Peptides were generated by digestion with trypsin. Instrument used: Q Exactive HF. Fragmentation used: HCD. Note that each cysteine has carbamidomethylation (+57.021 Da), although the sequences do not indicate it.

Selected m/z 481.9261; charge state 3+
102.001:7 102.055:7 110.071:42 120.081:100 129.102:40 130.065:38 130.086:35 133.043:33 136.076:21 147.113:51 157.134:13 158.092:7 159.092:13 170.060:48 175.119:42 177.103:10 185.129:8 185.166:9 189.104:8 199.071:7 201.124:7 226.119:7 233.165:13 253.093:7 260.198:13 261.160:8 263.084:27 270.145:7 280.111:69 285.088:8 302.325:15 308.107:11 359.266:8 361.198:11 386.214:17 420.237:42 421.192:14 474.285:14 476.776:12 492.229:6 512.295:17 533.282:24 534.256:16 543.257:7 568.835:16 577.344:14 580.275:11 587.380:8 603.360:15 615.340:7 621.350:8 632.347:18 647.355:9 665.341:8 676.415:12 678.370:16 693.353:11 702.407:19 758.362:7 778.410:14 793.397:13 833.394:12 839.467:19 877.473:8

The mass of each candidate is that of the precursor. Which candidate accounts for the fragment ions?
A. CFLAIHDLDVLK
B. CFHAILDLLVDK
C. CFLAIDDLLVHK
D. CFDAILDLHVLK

CFLAIHDLDVLK, option A. How many b and y ions match? 15 for A, 6 for B, 9 for C and 6 for D.

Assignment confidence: firm
Ion assignments: 110.071 (H immonium); 120.081 (F immonium); 129.102 (y1-H2O); 130.086 (y1-NH3); 133.043 (a1); 147.113 (y1); 157.134 (internal LA-CO); 185.129 (internal LA); 233.165 (internal FL-CO); 253.093 (internal HD); 260.198 (y2); 261.160 (internal FL); 280.111 (a2); 308.107 (b2); 359.266 (y3); 420.237 (y7++); 421.192 (b3); 474.285 (y4); 476.776 (y8++); 492.229 (b4); 512.295 (y9++); 534.256 (b9-H2O++); 543.257 (b9++); 568.835 (y10++); 587.380 (y5); 702.407 (y6); 839.467 (y7)